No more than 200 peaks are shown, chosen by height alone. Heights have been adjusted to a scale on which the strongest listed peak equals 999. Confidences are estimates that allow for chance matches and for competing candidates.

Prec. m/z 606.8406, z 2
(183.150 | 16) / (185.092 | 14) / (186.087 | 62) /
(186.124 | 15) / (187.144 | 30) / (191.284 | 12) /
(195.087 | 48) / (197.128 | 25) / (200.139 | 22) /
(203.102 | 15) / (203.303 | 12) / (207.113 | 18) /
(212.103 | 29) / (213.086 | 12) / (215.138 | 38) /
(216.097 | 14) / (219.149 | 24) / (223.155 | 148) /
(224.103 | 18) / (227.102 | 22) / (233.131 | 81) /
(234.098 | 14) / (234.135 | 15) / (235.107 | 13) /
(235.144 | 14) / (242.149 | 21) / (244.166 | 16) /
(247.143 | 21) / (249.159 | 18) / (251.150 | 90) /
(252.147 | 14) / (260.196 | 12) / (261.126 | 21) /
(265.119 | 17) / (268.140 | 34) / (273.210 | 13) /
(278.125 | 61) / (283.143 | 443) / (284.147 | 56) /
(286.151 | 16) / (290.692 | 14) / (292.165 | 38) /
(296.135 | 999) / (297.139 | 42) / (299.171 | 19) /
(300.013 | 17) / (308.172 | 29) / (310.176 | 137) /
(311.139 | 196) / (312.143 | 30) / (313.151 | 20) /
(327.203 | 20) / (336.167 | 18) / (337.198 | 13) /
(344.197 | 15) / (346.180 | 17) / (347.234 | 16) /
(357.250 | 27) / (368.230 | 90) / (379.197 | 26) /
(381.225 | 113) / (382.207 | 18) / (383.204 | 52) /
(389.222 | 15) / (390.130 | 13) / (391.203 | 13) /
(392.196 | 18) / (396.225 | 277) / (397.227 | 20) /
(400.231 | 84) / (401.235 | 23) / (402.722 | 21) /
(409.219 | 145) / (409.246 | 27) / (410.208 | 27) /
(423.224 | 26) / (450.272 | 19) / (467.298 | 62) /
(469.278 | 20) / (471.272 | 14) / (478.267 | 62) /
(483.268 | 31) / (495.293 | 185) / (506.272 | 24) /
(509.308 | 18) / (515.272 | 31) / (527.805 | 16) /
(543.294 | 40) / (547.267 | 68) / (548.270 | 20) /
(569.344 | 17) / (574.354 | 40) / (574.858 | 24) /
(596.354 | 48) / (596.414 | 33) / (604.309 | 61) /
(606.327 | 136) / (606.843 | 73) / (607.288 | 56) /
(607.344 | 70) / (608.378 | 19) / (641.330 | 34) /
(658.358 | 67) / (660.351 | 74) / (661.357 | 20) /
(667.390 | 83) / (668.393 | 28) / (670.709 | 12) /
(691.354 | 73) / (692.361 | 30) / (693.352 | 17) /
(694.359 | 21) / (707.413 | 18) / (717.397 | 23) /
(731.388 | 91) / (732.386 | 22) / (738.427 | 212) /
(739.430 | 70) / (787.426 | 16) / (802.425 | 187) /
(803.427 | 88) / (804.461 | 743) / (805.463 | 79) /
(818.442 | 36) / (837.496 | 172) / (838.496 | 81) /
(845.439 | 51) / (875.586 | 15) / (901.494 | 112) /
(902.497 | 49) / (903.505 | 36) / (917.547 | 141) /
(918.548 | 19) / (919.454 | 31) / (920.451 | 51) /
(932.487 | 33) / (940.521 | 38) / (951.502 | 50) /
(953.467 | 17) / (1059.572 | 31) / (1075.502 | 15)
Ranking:
  TGHIPANLVYK (near certain, 99%)
Modifications: none
Molecular formula: C56H89N15O15
Backbone bonds with an ion: 7 of 10
Precursor neutral mass: 1211.667 Da
Peptide ends: one end was not made by the enzyme
Residues whose order the peaks leave open: T1-G2, A6-N7, Y10-K11
Labelled peaks:
b3: 296.14
y7: 804.46
int. IPAN: 396.23
int. PANLV: 495.29
b4: 409.22
y8: 917.55
y2: 310.18
a4: 381.23
y7 13C: 805.46
precursor^2: 606.84
b7: 691.35
precursor^2 13C: 607.34
int. PANLVY: 658.36
b3-18: 278.13
b3 13C: 297.14
y2-18: 292.17
a3: 268.14
b7 13C: 692.36
int. GHI: 308.17
y3: 409.25
b5: 506.27
b8^2: 402.72
int. NLV: 327.20
int. IPAN 13C: 397.23
y8 13C: 918.55
int. ANL: 299.17
y6: 707.41
b7^2: 346.18
y9^2: 527.81

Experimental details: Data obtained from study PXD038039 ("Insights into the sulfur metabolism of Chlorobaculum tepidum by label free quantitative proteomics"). The material is from Chlorobaculum tepidum TLS. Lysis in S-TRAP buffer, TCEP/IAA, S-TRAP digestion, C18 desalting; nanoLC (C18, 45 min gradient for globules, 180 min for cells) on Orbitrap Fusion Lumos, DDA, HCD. The sample: material: whole cell lysate; time: 40 hours post incubation. Protease: trypsin. These are HCD spectra.